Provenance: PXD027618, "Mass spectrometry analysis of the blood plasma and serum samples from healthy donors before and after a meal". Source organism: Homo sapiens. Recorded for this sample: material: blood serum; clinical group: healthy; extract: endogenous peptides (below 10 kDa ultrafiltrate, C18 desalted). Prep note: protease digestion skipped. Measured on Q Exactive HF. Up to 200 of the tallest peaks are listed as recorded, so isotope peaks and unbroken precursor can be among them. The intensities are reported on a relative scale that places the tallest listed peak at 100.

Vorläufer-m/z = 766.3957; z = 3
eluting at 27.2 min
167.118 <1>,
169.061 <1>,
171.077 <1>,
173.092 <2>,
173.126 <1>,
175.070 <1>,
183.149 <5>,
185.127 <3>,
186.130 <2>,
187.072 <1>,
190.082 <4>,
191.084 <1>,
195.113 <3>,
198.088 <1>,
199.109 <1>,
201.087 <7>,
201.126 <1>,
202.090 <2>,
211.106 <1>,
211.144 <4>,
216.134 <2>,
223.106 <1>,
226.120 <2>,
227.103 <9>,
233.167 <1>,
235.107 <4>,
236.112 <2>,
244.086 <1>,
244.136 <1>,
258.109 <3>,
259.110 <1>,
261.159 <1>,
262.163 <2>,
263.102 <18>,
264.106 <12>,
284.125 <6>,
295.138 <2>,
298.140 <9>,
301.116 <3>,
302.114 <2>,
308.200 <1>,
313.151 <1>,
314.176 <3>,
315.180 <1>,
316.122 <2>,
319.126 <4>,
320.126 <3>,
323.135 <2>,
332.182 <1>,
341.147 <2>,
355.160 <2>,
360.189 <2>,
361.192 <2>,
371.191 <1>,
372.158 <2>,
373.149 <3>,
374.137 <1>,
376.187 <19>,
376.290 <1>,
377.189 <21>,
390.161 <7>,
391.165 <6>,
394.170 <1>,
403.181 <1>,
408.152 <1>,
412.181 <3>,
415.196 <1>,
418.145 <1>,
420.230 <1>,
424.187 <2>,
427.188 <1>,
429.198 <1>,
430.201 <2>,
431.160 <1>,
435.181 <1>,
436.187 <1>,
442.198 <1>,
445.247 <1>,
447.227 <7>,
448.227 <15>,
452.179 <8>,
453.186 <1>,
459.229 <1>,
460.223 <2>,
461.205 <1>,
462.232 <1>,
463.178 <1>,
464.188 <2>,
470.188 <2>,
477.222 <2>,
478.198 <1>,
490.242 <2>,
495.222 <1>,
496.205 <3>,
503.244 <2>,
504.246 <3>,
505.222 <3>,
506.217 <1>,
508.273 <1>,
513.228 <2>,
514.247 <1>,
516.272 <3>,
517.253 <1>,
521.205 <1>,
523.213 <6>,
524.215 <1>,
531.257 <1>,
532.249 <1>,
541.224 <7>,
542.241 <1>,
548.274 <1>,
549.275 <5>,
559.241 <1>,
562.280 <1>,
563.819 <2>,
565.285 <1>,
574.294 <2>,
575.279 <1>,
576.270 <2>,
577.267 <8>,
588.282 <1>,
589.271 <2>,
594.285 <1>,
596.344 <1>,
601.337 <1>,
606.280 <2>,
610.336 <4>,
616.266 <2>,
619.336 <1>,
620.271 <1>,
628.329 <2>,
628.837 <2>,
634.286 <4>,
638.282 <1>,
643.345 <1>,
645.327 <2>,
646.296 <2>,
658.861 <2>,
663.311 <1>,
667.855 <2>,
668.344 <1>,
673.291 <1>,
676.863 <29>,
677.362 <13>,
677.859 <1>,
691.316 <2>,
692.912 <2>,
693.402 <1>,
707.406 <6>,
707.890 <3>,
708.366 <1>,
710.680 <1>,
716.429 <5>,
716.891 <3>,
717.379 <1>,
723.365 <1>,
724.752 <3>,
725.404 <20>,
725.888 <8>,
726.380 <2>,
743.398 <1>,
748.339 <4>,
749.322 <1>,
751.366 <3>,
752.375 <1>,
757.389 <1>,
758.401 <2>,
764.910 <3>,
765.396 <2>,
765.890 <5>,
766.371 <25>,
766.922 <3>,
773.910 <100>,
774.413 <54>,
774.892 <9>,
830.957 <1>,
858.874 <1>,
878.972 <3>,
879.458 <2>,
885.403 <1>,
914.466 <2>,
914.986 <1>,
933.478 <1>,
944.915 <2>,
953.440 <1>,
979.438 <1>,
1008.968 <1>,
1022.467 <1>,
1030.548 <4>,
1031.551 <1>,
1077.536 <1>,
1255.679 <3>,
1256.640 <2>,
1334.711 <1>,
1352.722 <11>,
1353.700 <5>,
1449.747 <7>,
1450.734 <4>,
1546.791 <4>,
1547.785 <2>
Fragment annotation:
m/z 1030.548: y9
m/z 1255.679: y11
m/z 628.329: y11++
m/z 1352.722: y12
m/z 676.863: y12++
m/z 1449.747: y13
m/z 1546.791: y14
m/z 773.910: y14++
m/z 878.972: y16++
m/z 187.072: b2
m/z 341.147: b4
m/z 470.188: b5
m/z 541.224: b6
m/z 638.282: b7
m/z 751.366: b8
m/z 403.181: y4-H2O
m/z 619.336: y11-H2O++
m/z 1334.711: y12-H2O
m/z 667.855: y12-H2O++
m/z 668.344: y12-NH3++
m/z 169.061: b2-H2O
m/z 323.135: b4-H2O
m/z 452.179: b5-H2O
m/z 523.213: b6-H2O
m/z 620.271: b7-H2O
m/z 313.151: a4
m/z 513.228: a6
m/z 723.365: a8
m/z 284.125: internal GPE
m/z 298.140: internal PEA
m/z 355.160: internal GPEA
m/z 508.273: internal PEAPI
m/z 453.186: b5-H2O iso1
m/z 524.215: b6-H2O iso1
m/z 677.362: y12++ iso1
m/z 677.859: y12++ iso2
m/z 752.375: b8 iso1
m/z 774.413: y14++ iso1
m/z 1031.551: y9 iso1
m/z 1547.785: y14 iso1
Hits:
1. EGGPEAPIPPPPQPREKVSSID, 90%
Mods: none
Calculated mass: 2296.1699 Da
Share of listed intensity explained: 40%
Bonds covered: 10 of 21
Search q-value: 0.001
Species: Homo sapiens
Stretches of unproven order: E1-G2, G3-P4, P12-Q13, P14-D22